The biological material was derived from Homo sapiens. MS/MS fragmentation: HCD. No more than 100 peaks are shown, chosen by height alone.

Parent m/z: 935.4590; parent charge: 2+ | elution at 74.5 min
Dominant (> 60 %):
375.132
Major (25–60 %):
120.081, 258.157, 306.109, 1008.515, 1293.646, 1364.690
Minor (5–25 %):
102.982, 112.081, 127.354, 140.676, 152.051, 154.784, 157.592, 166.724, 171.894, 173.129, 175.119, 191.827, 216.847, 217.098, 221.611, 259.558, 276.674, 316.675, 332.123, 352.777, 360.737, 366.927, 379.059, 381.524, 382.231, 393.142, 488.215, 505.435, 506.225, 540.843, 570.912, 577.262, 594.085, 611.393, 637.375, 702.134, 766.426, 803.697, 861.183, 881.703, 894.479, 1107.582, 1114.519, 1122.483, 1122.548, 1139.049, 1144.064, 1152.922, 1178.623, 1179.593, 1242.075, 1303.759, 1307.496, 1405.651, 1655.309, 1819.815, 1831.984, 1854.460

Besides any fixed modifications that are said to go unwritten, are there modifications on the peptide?
Yes, the following: carbamylation on the N-terminus.

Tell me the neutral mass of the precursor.
Computed: 1868.903 Da. Method: (m/z − 1.00728) × 2.

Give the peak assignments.
y(1) +R = 175.12, y(5) = 637.38, y(7) +QE = 894.48, y(8) +N = 1008.52, y(9) +V = 1107.58, y(10) +A = 1178.62, y(11) +D = 1293.65, y(12) +A = 1364.69, b(2) +(carb)-DF = 306.11, b(3) +S = 393.14, b(4) +L = 506.23, b(5) +A = 577.26, y(2)-H2O = 258.16, b(3)-H2O = 375.13, b(4)-H2O = 488.22, Imm-F = 120.08

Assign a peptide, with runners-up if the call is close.
(carb)-DFSLADAVNQEFLTTR
Chance of being right: 99%

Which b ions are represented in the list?
b2, b3, b4 and b5.